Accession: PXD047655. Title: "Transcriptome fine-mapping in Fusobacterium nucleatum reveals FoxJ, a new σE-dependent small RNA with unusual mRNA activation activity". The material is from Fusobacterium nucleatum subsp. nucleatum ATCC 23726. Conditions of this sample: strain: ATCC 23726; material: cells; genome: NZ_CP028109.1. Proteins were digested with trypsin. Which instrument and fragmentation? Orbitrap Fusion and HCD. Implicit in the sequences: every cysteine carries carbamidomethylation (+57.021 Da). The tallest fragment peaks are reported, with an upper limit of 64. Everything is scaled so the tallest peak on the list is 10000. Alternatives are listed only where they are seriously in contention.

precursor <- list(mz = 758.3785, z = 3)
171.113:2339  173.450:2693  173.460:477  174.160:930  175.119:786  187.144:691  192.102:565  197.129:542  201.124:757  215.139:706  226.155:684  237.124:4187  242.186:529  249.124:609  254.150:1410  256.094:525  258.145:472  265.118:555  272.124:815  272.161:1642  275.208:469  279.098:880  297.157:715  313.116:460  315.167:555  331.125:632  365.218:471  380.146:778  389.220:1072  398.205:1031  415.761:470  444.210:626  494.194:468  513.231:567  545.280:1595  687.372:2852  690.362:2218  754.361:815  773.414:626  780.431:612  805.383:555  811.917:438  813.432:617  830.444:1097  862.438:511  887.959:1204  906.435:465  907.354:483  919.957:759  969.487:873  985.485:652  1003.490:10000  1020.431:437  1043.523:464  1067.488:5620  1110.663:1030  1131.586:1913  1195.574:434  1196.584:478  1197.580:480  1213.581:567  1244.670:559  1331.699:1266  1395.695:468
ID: GLTYDTGGLSLKPTDSM[Oxidation]LTMR
Match confidence: 55%
Other possibilities: GLTYDTGGLSLKPTDSMLTM[Oxidation]R (45%)
Species: Fusobacterium nucleatum
Assigned peaks (first sequence): y9-CH4SO at 1003.490, y9 at 1067.488, b2 at 171.113, y6-CH4SO at 690.362, y10-CH4SO at 1131.586, b3 at 272.161, b3-H2O at 254.150, y12-CH4SO at 1331.699, y17-CH4SO 2+ at 887.959, y16-CH4SO 2+ at 830.444, y6 at 754.361, y1 at 175.119, int(TYD) at 380.146, y17 2+ at 919.957, int(DTGG) at 331.125, y11-CH4SO at 1244.670, int(GGLS) at 315.167, y7-CH4SO at 805.383, y16 2+ at 862.438, y10 2nd isotope at 1197.580, y10 isotope at 1196.584, int(GLS) at 258.145, y12 at 1395.695, y8-CH4SO at 906.435, y15 2+ at 811.917, y10 at 1195.574